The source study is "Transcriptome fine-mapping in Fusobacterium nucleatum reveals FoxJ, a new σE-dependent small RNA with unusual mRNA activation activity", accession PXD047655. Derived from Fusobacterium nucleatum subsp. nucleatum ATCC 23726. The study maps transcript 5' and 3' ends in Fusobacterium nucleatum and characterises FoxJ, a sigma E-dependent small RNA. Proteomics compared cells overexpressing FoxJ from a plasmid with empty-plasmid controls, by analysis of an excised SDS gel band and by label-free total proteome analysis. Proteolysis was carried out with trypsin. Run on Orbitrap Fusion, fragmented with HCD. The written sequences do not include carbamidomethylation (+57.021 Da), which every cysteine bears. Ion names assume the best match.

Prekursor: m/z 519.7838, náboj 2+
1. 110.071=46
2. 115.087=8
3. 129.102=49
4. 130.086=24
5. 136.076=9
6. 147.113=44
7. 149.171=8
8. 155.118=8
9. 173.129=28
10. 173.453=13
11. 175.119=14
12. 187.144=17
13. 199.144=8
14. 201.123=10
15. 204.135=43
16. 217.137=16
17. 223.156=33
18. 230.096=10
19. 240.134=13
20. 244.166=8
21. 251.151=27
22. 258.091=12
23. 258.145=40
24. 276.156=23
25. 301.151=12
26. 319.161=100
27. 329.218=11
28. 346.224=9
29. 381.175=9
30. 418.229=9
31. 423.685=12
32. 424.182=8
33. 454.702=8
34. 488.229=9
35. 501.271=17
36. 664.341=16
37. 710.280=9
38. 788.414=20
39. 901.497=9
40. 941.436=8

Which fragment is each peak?
147.113 y1, 276.156 y2, 788.414 y7, 901.497 y8, 251.151 b2, 664.341 b6, 129.102 y1-H2O, 130.086 y1-NH3, 258.145 y2-H2O, 346.224 b3-H2O, 223.156 a2, 110.071 imm. H

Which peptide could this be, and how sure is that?
HLLENGVEK (prob. 99%)

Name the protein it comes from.
ATPase (HMPREF0397_0315, D5RAT0), residues 48 to 56.